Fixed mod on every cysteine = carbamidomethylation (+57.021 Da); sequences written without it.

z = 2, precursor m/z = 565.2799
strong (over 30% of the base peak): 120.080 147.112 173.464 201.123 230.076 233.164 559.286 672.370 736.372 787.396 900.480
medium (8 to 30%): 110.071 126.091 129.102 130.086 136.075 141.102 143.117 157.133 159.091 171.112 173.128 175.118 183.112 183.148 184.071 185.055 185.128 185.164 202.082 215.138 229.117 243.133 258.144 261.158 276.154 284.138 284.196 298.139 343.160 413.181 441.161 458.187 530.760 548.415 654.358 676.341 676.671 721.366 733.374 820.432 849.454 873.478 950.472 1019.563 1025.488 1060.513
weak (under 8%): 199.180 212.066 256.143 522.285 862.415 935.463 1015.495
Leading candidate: NDLDLPWEK
ID confidence: very strong
Competing matches: none close
Chemical formula: C51H76N12O17 | Theoretical neutral mass: 1128.5451 Da | Precursor mass error: +0.1 ppm | Intensity explained: 38% | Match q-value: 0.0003 | Residues the ladder does not order: N1-D2, P6-W7
Fragment annotation: y1-H2O = 129.102, y1-NH3 = 130.086, y1 = 147.112, imm. W = 159.091, a2 = 202.082, b2-H2O = 212.066, b2 = 230.076, y2-H2O = 258.144, y2 = 276.154, b3 = 343.160, int PWE = 413.181, b4-NH3 = 441.161, b4 = 458.187, y4 = 559.286, y5-H2O = 654.358, y5 = 672.370, y6 = 787.396, y7 = 900.480

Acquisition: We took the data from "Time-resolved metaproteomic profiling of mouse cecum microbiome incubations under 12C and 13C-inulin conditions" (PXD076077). Cecal microbial cells incubated anaerobically at 37 °C in 10-fold diluted Gifu medium with 4 g/l inulin or U-13C-inulin; proteins trypsin-digested; label-free DDA LC-MS/MS on Orbitrap Fusion. Digestion: trypsin. MS2 spectra: HCD, acquired on Orbitrap Fusion.